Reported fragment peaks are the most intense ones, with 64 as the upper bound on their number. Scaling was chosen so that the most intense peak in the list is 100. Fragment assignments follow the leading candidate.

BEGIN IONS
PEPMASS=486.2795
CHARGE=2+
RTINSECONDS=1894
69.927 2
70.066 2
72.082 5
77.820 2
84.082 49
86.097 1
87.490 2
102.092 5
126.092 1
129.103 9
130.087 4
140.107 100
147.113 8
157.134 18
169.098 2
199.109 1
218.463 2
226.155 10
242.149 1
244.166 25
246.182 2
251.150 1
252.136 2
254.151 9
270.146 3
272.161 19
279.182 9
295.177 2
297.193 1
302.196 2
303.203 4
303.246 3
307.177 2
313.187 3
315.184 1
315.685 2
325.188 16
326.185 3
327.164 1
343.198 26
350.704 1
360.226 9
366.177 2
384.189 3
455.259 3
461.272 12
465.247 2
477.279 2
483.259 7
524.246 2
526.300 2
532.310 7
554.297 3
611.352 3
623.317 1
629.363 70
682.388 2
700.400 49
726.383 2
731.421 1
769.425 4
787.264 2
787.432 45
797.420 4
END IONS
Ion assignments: 70.066: immonium P, 72.082: immonium V, 84.082: immonium K-NH3, 129.103: y1-H2O, 130.087: y1-NH3, 147.113: y1, 157.134: a1, 169.098: int AP, 244.166: a2, 246.182: y2, 252.136: int PAT-H2O, 254.151: b2-H2O, 270.146: int PAT, 272.161: b2, 303.203: y3, 315.184: y7++, 325.188: b3-H2O, 327.164: int SAPA, 343.198: b3, 350.704: y8++, 360.226: y4, 384.189: int PATGG, 461.272: y5, 477.279: prec-H2O++, 483.259: int PATGGV, 532.310: y6, 611.352: y7-H2O, 629.363: y7, 682.388: y8-H2O, 700.400: y8, 726.383: b8, 769.425: y9-H2O, 787.432: y9
Peptide candidates:
  K[Propionyl]SAPATGGVK	0.90
PTMs: propionylation on K1
Monoisotopic mass: 970.5447 Da
Precursor error: -0.3 ppm
Share of listed intensity explained: 70%
Neutral mass: 970.544 Da
Order taken from the database: none

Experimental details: The analysed material came from Homo sapiens. Protein digestion was performed with trypsin. Which instrument and fragmentation? Q Exactive HF and HCD.